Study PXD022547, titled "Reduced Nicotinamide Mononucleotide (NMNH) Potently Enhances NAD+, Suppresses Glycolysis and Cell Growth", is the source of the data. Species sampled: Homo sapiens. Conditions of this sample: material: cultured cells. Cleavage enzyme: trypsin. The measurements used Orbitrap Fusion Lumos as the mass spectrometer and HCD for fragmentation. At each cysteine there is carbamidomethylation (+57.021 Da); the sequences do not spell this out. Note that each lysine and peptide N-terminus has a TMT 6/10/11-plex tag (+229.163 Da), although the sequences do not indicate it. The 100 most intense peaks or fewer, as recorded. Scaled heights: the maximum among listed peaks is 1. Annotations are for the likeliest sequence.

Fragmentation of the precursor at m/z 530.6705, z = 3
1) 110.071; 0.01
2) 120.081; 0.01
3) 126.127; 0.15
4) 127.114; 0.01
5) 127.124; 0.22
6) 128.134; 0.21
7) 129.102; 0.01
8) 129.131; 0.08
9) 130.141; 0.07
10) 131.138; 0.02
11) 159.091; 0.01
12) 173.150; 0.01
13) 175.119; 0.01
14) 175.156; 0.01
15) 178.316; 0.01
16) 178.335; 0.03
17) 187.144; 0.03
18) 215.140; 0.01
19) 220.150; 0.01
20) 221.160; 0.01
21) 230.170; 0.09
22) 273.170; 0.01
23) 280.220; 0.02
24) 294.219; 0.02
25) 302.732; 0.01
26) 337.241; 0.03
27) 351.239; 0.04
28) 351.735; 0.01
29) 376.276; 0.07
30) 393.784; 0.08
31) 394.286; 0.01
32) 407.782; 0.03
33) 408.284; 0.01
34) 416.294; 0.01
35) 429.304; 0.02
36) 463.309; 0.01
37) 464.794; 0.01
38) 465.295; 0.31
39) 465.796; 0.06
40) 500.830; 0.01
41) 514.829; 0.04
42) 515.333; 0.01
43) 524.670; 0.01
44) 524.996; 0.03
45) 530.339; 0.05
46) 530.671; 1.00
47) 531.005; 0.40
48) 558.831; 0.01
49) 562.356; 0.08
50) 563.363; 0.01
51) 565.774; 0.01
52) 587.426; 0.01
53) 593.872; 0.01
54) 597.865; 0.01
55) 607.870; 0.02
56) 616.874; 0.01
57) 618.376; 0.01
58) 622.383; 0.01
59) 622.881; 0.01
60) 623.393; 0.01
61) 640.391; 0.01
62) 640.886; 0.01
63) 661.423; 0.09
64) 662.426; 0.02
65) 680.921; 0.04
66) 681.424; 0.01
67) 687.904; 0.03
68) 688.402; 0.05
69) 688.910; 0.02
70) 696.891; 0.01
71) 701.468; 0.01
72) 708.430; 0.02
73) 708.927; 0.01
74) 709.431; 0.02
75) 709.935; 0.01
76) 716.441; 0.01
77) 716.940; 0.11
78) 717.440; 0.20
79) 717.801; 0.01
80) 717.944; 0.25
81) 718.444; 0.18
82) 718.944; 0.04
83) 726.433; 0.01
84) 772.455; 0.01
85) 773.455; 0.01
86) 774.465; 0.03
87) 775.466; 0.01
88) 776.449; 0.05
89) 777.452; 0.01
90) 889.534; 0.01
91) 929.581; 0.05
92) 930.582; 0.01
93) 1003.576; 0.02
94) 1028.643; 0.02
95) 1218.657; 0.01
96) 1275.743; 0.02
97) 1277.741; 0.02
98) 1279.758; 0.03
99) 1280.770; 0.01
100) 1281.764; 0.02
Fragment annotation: y(1)+ +K at 376.276, y(2)+ +W at 562.356, y(3)+ +V at 661.423, y(4)+ +D at 776.449, y(5)+ +I at 889.534, y(6)+ +N at 1003.576, b(1)+ +K at 587.426, b(1)++ at 294.219, b(2)+ +N at 701.468, b(2)++ at 351.239, b(3)++ +I at 407.782, b(4)+ +D at 929.581, b(4)++ at 465.295, b(5)+ +V at 1028.643, b(5)++ at 514.829, b(6)++ +W at 607.870, y(2)-NH3++ at 273.170, prec-H2O+++ at 524.670, prec-NH3+++ at 524.996, prec+++ at 530.671, immonium W at 159.091, tag ion at 230.170, tag reporter at 126.127, tag reporter at 127.124, tag reporter at 128.134, tag reporter at 129.131, tag reporter at 130.141, tag reporter at 131.138, b(3)++ isotope at 408.284, b(4)++ isotope at 465.796, b(5)++ isotope at 515.333, prec+++ isotope at 531.005, y(2)+ isotope at 563.363, y(3)+ isotope at 662.426, y(4)+ isotope at 777.452, b(4)+ isotope at 930.582
Match: KNIDVWK
Probability: 99%
Intensity explained: 66%; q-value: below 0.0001; Protein: RNA cytosine C(5)-methyltransferase NSUN2 (NSUN2, Q08J23); Measured neutral mass: 1588.990 Da